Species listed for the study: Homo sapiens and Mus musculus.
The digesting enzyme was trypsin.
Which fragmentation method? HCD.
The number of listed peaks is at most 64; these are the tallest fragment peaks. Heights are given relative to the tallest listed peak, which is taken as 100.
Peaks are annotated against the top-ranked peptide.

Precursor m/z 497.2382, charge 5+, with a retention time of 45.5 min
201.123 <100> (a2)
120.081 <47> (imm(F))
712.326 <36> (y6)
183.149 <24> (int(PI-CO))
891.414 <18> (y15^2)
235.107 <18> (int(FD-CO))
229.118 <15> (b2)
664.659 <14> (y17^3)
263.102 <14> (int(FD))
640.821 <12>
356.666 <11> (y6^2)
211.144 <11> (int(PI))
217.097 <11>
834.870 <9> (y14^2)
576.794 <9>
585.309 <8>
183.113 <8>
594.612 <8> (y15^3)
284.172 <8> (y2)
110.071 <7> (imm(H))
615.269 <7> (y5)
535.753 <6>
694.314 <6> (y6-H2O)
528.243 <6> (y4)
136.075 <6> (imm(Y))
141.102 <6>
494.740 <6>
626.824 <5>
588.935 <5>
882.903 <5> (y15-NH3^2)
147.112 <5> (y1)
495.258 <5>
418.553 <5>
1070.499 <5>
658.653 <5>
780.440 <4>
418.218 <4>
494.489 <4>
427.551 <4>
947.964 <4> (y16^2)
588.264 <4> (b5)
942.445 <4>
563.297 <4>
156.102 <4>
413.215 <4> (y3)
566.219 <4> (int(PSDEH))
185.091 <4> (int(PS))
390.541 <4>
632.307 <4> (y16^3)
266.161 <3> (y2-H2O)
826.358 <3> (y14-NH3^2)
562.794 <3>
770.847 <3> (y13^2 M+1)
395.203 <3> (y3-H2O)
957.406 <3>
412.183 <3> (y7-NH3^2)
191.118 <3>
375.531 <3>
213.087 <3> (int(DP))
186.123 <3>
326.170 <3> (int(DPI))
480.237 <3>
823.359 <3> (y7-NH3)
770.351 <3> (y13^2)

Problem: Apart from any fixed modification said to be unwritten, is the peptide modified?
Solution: No, none to report.

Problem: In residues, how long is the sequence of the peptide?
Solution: The peptide has 21 residues.

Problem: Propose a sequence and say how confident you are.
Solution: DLFDPIIEERHGGYQPSDEHK (0.99)